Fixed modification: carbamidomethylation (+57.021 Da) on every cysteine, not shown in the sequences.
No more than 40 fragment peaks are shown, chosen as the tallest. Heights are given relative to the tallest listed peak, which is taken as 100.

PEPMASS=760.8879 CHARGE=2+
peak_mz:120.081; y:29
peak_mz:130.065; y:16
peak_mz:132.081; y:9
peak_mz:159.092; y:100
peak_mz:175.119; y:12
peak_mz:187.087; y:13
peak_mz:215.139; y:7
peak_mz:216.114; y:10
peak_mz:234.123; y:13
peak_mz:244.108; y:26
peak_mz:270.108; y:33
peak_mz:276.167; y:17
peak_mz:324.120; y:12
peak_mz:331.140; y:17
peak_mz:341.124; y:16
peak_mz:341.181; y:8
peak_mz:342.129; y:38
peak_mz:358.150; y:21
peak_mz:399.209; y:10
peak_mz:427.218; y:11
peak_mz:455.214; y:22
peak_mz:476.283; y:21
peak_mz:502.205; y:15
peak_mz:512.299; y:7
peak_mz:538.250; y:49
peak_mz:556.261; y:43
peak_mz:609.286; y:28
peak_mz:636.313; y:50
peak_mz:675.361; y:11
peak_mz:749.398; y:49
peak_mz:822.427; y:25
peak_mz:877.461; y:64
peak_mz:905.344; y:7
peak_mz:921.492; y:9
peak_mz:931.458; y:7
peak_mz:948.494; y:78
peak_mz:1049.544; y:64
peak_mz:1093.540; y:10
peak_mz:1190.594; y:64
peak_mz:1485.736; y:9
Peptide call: QTELTAQLCSITR 99%
Modified residues: only the fixed ones
Molecular formula: C62H109N19O23S
Theoretical neutral mass: 1519.7664 Da
Precursor mass error: -3.4 ppm
Explained intensity: 44%
Bond coverage: 8 of 12
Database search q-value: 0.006
Neutral mass: 1519.761 Da
Order taken from the database: Q1-L4, S10-I11
Fragment assignments:
peak_mz:120.081; y:29; assignment:none
peak_mz:130.065; y:16; assignment:none
peak_mz:132.081; y:9; assignment:none
peak_mz:159.092; y:100; assignment:none
peak_mz:175.119; y:12; assignment:y1
peak_mz:187.087; y:13; assignment:none
peak_mz:215.139; y:7; assignment:int(LT)
peak_mz:216.114; y:10; assignment:none
peak_mz:234.123; y:13; assignment:none
peak_mz:244.108; y:26; assignment:none
peak_mz:270.108; y:33; assignment:none
peak_mz:276.167; y:17; assignment:y2
peak_mz:324.120; y:12; assignment:none
peak_mz:331.140; y:17; assignment:none
peak_mz:341.124; y:16; assignment:none
peak_mz:341.181; y:8; assignment:none
peak_mz:342.129; y:38; assignment:b3-NH3
peak_mz:358.150; y:21; assignment:none
peak_mz:399.209; y:10; assignment:none
peak_mz:427.218; y:11; assignment:none
peak_mz:455.214; y:22; assignment:b4-NH3
peak_mz:476.283; y:21; assignment:y4
peak_mz:502.205; y:15; assignment:none
peak_mz:512.299; y:7; assignment:none
peak_mz:538.250; y:49; assignment:none
peak_mz:556.261; y:43; assignment:b5-NH3
peak_mz:609.286; y:28; assignment:none
peak_mz:636.313; y:50; assignment:y5
peak_mz:675.361; y:11; assignment:none
peak_mz:749.398; y:49; assignment:y6
peak_mz:822.427; y:25; assignment:none
peak_mz:877.461; y:64; assignment:y7
peak_mz:905.344; y:7; assignment:none
peak_mz:921.492; y:9; assignment:none
peak_mz:931.458; y:7; assignment:none
peak_mz:948.494; y:78; assignment:y8
peak_mz:1049.544; y:64; assignment:y9
peak_mz:1093.540; y:10; assignment:none
peak_mz:1190.594; y:64; assignment:none
peak_mz:1485.736; y:9; assignment:none

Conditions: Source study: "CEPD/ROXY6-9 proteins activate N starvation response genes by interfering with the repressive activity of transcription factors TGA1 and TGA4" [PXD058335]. The origin of the sample is Arabidopsis thaliana. Proximity labeling (TurboID) was used to identify proteins near the glutaredoxin-like protein ROXY9/CEPD in Arabidopsis roots, to understand how CEPDs activate nitrogen starvation response genes through TGA1/TGA4 transcription factors. Roots from UBQ10:HA2-TurboID-ROXY9 lines (cepd quadruple mutant background) and a UBQ10:HA2-TurboID control line, grown under full-nutrition or full-to-low nitrogen transfer regimes, were biotin-labeled in 4 independent experiments. Sample details: strain: Col-0; material: root; treatment: biotin 150 µM, 1 h; extract: streptavidin pull-down of biotinylated proteins. The peptides result from digestion with trypsin. Measurements were performed with Q Exactive HF as the instrument. Fragments with a clear isotope pattern were recalculated as singly charged ions.